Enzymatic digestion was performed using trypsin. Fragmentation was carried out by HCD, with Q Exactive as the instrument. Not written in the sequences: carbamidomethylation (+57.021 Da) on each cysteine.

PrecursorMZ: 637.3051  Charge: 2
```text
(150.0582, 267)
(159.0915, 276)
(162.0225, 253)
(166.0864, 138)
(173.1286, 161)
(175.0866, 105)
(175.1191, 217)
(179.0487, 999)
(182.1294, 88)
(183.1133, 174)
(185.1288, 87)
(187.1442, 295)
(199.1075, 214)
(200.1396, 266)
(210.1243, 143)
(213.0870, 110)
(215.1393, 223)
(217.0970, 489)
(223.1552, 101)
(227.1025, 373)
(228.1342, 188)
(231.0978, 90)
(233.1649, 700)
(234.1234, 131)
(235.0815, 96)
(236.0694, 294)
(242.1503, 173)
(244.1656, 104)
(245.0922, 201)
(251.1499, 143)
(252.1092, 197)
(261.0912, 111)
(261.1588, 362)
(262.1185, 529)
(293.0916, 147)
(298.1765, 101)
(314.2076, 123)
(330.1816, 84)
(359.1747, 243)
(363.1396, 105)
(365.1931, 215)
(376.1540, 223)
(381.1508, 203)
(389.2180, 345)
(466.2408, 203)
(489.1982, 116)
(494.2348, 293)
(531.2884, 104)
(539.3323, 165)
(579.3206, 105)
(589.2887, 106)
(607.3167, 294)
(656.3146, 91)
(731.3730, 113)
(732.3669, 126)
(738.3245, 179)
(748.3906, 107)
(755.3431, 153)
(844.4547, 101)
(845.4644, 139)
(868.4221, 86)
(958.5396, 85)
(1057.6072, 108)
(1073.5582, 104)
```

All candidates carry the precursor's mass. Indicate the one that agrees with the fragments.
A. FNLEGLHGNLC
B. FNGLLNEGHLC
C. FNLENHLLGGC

Answer C: FNLENHLLGGC. b and y ions matched to peaks: 3 for A, 2 for B and 7 for C.

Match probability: 99%
Marked peaks:
179.0487 → y(1)+
228.1342 → internal LGG
234.1234 → a(2)+
236.0694 → y(2)+
245.0922 → b(2)-NH3+
262.1185 → b(2)+
293.0916 → y(3)+
363.1396 → internal ENH-H2O
365.1931 → internal NHL
381.1508 → internal ENH
494.2348 → internal LENH
656.3146 → y(6)+
738.3245 → b(6)-NH3+
755.3431 → b(6)+
868.4221 → b(7)+